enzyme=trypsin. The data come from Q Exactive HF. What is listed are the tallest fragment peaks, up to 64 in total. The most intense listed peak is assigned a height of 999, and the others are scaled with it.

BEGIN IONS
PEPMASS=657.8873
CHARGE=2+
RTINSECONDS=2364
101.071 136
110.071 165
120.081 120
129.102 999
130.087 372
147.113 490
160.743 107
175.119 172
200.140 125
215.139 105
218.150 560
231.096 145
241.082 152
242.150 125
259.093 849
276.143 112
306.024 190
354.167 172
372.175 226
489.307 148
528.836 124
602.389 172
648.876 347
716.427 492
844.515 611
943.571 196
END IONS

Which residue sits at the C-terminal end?
That is lysine (K).

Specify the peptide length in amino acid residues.
The peptide is 12 residues long.

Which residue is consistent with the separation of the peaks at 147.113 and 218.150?
The residue matching the gap of 71.037 is alanine (A), residue mass 71.037.

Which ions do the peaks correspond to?
- 147.11: y1 +K
- 218.15: y2 +A
- 489.31: y5 +GTI
- 602.39: y6 +L
- 716.43: y7 +N
- 844.52: y8 +K
- 528.84: y10(2+) +LV
- 259.09: b2 +EE
- 372.18: b3 +L
- 129.10: y1-H2O
- 130.09: y1-NH3
- 200.14: y2-H2O
- 241.08: b2-H2O
- 354.17: b3-H2O
- 231.10: a2
- 648.88: precursor-H2O(2+)
- 215.14: internal-TI

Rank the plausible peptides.
1) EELVKNLGTIAK, probability 0.99

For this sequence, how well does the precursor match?
The mass error is +3.5 ppm, as the calculated m/z is 657.8850.

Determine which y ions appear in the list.
y1, y2, y5, y6, y7, y8 and y10.